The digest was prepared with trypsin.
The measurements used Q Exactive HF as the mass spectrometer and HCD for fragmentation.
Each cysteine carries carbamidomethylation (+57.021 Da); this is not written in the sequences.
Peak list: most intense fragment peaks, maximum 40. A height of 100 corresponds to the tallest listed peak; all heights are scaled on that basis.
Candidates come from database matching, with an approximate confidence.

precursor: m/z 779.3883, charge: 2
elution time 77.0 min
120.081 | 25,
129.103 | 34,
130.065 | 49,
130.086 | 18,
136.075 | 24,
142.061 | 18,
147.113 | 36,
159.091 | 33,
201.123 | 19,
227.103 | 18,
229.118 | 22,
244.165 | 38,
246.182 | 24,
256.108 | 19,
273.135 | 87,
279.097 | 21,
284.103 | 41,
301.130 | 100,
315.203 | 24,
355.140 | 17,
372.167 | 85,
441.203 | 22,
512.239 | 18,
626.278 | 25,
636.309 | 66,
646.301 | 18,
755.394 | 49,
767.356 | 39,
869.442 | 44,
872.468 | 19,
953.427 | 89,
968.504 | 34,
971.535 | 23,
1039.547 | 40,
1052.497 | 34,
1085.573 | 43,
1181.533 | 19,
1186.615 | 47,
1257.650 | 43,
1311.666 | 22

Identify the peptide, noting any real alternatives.
- NWAFAVNPDEVAPK, 0.99

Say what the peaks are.
y1 +K 147.113
y2 +P 244.165
y3 +A 315.203
y7 755.394
y8 +N 869.442
y9 +V 968.504
y10 +A 1039.547
y11 +F 1186.615
y12 +A 1257.650
b2 +NW 301.130
b3 +A 372.167
y1-18 129.103
y1-17 130.086
b2-17 284.103
b3-17 355.140
a2 273.135
int EV-28 201.123
int EV 229.118
int PDEVA 512.239
F immonium 120.081
W immonium 159.091

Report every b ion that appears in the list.
b2 and b3.

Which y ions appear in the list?
y1, y2, y3, y7, y8, y9, y10, y11 and y12.